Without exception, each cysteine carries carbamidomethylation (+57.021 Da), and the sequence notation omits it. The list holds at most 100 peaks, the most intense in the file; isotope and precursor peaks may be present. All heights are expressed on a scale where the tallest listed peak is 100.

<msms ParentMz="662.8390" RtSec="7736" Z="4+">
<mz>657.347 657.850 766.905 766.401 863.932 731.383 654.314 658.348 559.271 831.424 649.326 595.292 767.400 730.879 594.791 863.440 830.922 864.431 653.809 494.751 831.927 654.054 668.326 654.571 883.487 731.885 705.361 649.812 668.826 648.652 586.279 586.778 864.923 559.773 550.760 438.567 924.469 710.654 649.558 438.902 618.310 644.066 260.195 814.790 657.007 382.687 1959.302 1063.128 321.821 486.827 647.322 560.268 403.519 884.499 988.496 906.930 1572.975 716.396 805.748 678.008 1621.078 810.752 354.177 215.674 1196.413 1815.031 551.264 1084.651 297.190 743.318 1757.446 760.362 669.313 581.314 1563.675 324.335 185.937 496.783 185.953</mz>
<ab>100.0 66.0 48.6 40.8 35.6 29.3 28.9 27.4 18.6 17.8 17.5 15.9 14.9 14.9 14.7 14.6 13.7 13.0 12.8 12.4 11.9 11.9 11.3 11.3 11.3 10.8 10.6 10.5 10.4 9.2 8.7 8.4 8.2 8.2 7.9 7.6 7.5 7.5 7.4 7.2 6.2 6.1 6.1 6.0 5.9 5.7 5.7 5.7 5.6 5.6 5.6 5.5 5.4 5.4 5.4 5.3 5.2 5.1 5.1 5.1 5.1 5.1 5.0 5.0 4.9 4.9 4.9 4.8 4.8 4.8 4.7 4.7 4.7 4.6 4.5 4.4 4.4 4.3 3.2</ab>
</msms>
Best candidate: KFDLNSPWEAFPAYRQPPES[+27.9949]LK, probability 35%
Labelled peaks:
  657.347 y11^2
  657.850 y11^2 M+1
  766.905 y13^2 M+1
  766.401 y13^2
  658.348 y11^2 M+2
  559.271 b9^2
  831.424 y14^2 M+1
  595.292 b10^2 M+1
  767.400 y13^2 M+2
  730.879 y12^2
  594.791 b10^2
  830.922 y14^2
  494.751 b8^2
  831.927 y14^2 M+2
  668.326 b11^2
  705.361 b6
  668.826 b11^2 M+1
  648.652 y16^3
  586.279 b10-17^2
  586.778 b10-17^2 M+1
  559.773 b9^2 M+1
  550.760 b9-17^2
  438.567 y11^3
  438.902 y11^3 M+1
  260.195 y2
  988.496 b8
  551.264 b9-17^2 M+1

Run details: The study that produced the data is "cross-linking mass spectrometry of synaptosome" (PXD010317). This one is from Mus musculus. Cross-linking mass spectrometry with the MS-cleavable cross-linker DSSO was used to map protein-protein interactions and complex architecture in synaptosome and microsome fractions from mouse hippocampus and cerebellum. Each preparation was fractionated by strong cation exchange and the later, higher-charged fractions were analysed by LC-MS. Conditions of this sample: run type: fraction series; strain: C57BL/6; material: cerebellum; extract: synaptosome fraction; treatment: DSSO cross-linking; fraction: SCX fraction 19. Digestion was done with trypsin. Fragmentation by CID; spectra measured on LTQ Orbitrap Elite.